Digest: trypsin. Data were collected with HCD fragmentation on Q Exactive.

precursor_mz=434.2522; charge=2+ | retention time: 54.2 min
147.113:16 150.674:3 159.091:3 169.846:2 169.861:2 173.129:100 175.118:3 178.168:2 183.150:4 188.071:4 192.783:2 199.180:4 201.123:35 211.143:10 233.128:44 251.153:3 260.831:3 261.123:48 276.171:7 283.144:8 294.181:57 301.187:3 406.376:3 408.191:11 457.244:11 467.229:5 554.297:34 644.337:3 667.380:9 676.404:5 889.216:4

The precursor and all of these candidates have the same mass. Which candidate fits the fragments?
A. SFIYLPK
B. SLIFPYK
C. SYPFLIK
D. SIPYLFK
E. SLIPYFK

Answer: E (SLIPYFK). Matched b and y ions by option: 1 for A, 4 for B, 1 for C, 4 for D and 6 for E.

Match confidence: 98%
Peak annotations:
mz,ion
173.13,a2
294.18,y2
261.12,internal PY
233.13,internal PY-CO
201.12,b2
554.30,y4
147.11,y1
408.19,internal PYF
457.24,y3
211.14,internal IP
667.38,y5
276.17,y2-H2O
183.15,internal IP-CO